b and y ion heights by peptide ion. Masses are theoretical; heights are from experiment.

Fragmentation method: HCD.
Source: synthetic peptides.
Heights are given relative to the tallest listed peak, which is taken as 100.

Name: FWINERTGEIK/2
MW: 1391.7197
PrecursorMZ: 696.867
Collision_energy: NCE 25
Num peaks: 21
147.113 42 y1+
260.197 69 y2+
334.155 80 b2+
389.239 2 y3+
446.261 5 y4+
447.239 8 b3+
473.751 2 y8++
530.293 29 y9++
547.309 10 y5+
567.272 18 b9++
623.333 46 y10++
690.325 3 b5+
703.410 15 y6+
832.452 9 y7+
846.426 7 b6+
946.495 52 y8+
1004.495 4 b8+
1059.579 78 y9+
1133.537 100 b9+
1245.659 4 y10+
1246.621 42 b10+

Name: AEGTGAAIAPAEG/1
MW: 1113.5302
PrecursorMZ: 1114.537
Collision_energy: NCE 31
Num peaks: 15
201.087 8 b2+
205.082 6 y2+
258.108 8 b3+
276.119 6 y3+
359.156 4 b4+
373.172 100 y4+
416.178 9 b5+
444.209 70 y5+
487.215 29 b6+
557.293 2 y6+
558.252 60 b7+
671.336 41 b8+
742.373 24 b9+
839.426 3 b10+
910.463 2 b11+

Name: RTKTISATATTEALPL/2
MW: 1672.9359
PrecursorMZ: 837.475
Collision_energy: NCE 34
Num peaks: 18
229.155 100 y2+
342.239 3 y3+
386.251 1 b3+
465.772 3 b9++
516.296 4 b10++
566.820 2 b11++
600.383 3 b5+
631.341 6 b12++
666.859 8 b13++
687.415 1 b6+
758.452 4 b7+
859.500 3 b8+
930.537 5 b9+
1031.584 4 b10+
1132.632 1 b11+
1261.675 8 b12+
1332.712 13 b13+
1445.796 21 b14+

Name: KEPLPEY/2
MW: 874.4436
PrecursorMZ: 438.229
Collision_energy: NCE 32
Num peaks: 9
182.081 81 y1+
234.644 1 b4++
258.145 33 b2+
311.124 4 y2+
355.198 20 b3+
408.177 22 y3+
468.282 100 b4+
565.334 3 b5+
694.377 14 b6+

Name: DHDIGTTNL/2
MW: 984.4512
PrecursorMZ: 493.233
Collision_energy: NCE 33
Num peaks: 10
132.102 39 y1+
246.145 18 y2+
253.093 59 b2+
347.193 2 y3+
368.120 100 b3+
481.204 62 b4+
538.226 53 b5+
639.273 33 b6+
740.321 10 b7+
854.364 11 b8+

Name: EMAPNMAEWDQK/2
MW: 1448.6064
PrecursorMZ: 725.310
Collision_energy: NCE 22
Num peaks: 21
147.113 3 y1+
261.090 18 b2+
275.171 7 y2+
332.127 15 b3+
390.198 7 y3+
543.223 4 b5+
559.750 100 y9++
576.278 11 y4+
595.269 40 y10++
660.789 1 y11++
674.264 2 b6+
705.320 12 y5+
745.301 2 b7+
776.357 20 y6+
874.343 2 b8+
907.398 7 y7+
1021.441 5 y8+
1060.423 1 b9+
1118.494 51 y9+
1175.450 1 b10+
1189.531 12 y10+

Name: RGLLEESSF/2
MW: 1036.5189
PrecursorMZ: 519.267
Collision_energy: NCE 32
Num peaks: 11
166.086 100 y1+
214.130 1 b2+
253.118 44 y2+
285.174 2 b5++
327.214 7 b3+
340.150 2 y3+
440.298 33 b4+
569.341 55 b5+
698.383 62 b6+
785.415 44 b7+
872.447 49 b8+

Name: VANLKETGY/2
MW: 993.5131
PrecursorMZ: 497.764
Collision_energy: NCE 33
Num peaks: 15
171.113 100 b2+
182.081 83 y1+
239.103 33 y2+
285.156 44 b3+
340.150 7 y3+
398.240 7 b4+
412.711 17 y7++
469.193 4 y4+
597.288 94 y5+
655.377 9 b6+
710.372 44 y6+
756.425 8 b7+
813.446 11 b8+
824.415 99 y7+
895.452 66 y8+

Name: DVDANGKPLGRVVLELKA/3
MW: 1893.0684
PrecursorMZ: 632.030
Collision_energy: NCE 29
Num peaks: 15
215.103 33 b2+
218.150 29 y2+
330.130 38 b3+
331.234 29 y3+
401.167 10 b4+
515.210 5 b5+
597.882 29 y11++
661.365 10 b13++
690.440 29 y13++
717.907 14 b14++
747.462 33 y14++
782.428 100 b15++
838.970 76 b16++
840.494 76 y16++
1194.757 5 y11+

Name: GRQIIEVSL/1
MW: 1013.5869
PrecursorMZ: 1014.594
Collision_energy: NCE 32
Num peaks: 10
214.130 38 b2+
219.134 5 y2+
318.202 5 y3+
342.188 24 b3+
455.272 14 b4+
568.357 24 b5+
697.399 100 b6+
796.468 27 b7+
883.500 30 b8+
957.573 5 y8+

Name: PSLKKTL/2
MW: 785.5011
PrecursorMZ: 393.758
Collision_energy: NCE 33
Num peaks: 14
132.102 54 y1+
185.092 60 b2+
233.150 37 y2+
277.687 15 b5++
298.176 18 b3+
328.211 33 b6++
345.231 30 y6++
361.245 100 y3+
426.271 27 b4+
489.340 61 y4+
554.366 25 b5+
602.424 34 y5+
655.414 8 b6+
689.456 99 y6+